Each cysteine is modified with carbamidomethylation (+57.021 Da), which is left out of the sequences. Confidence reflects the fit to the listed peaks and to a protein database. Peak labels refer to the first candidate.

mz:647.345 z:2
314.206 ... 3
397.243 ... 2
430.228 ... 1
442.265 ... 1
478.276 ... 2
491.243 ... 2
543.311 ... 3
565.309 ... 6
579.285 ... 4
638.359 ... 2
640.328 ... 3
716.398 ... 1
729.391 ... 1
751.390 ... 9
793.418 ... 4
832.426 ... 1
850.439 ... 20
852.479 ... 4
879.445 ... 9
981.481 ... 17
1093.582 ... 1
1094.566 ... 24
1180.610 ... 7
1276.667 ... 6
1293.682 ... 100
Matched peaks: 397.243 = b3-H2O; 478.276 = y4; 543.311 = b4; 565.309 = y5; 729.391 = b5; 751.390 = y6; 879.445 = y7; 1093.582 = y8; 1180.610 = y9
Leading candidate: ISK[+86.0368]QWSGFVR 90%
Modified residues: hydroxyisobutyrylation on K3
Molecular formula: C60H92N16O16
Protein: Phospholipid scramblase 1 (Plscr1, Q9JJ00)

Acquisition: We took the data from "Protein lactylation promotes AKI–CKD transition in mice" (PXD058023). Taxon: Mus musculus. Recorded for this sample: material: kidney. Peptides were generated by digestion with trypsin. Recorded on timsTOF Pro. Fragments with a clear isotope pattern were recalculated as singly charged ions.